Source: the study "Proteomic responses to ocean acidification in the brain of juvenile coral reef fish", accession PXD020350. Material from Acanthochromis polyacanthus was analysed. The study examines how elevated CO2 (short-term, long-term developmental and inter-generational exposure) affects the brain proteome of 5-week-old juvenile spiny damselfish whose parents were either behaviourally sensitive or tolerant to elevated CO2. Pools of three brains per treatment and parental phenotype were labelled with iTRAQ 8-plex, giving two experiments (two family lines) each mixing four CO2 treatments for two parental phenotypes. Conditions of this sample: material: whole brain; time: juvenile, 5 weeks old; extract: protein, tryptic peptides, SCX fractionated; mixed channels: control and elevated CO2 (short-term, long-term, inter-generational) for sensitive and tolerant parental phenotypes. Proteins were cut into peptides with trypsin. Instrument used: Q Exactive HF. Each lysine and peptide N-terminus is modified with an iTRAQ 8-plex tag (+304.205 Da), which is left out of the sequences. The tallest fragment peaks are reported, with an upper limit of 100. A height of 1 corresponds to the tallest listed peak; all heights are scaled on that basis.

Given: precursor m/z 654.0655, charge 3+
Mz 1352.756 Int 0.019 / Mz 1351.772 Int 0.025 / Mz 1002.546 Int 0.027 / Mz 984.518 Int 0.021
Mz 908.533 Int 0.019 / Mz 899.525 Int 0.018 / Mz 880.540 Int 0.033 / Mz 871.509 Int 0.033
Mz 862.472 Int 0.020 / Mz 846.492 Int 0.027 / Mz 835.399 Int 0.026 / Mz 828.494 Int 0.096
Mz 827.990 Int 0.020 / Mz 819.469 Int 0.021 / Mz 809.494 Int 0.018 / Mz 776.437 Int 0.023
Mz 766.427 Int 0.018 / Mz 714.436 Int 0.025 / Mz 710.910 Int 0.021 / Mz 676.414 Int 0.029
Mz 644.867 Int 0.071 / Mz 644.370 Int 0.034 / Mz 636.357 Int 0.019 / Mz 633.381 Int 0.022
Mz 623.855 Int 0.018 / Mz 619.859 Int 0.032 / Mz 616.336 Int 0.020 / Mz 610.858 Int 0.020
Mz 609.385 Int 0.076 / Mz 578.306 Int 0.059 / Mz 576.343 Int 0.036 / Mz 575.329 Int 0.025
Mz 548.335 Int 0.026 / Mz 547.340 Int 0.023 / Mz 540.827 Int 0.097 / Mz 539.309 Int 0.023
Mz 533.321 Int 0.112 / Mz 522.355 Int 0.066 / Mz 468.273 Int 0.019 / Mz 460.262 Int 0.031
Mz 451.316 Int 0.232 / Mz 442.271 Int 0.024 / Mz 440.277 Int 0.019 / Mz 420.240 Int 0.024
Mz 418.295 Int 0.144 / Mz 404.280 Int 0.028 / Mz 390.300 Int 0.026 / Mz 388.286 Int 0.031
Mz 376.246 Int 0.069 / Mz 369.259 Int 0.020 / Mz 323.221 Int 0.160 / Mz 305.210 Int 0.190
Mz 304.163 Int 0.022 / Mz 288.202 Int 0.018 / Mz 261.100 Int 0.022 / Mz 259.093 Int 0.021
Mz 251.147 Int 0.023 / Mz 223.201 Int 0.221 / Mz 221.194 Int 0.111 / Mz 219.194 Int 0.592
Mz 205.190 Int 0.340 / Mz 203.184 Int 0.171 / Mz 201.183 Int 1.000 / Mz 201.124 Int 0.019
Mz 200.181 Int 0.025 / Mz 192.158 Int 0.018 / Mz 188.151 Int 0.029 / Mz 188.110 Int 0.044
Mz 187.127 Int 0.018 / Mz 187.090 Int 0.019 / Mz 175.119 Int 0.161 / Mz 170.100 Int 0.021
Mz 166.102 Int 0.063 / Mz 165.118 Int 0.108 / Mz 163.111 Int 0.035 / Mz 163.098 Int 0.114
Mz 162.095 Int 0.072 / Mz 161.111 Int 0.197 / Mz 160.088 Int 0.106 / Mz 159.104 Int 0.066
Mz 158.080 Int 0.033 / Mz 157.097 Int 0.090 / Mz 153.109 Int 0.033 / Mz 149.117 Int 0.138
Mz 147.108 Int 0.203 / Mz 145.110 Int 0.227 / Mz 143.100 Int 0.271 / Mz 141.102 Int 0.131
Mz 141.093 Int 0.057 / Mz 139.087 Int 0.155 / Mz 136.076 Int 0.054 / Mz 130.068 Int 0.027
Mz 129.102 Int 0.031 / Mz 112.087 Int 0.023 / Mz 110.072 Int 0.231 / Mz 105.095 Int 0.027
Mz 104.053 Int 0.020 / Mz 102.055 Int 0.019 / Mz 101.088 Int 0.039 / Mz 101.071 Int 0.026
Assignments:
y1: 451.316
cleaved tag: 305.210
b1: 418.295
b2: 533.321
b4^2: 540.827
y3: 609.385
y2: 522.355
b5^2: 576.343
y6: 880.540
b6^2: 619.859
b7^2: 676.414
a1: 390.300
y8^2: 714.436
b8-H2O^2: 710.910
b6-H2O^2: 610.858
y5: 809.494
Possible sequences:
* LDKDASLSAK (45%)
* LDKDASISAK (45%)
Mass alone cannot separate the I and L versions.
Neutral mass: 1959.175 Da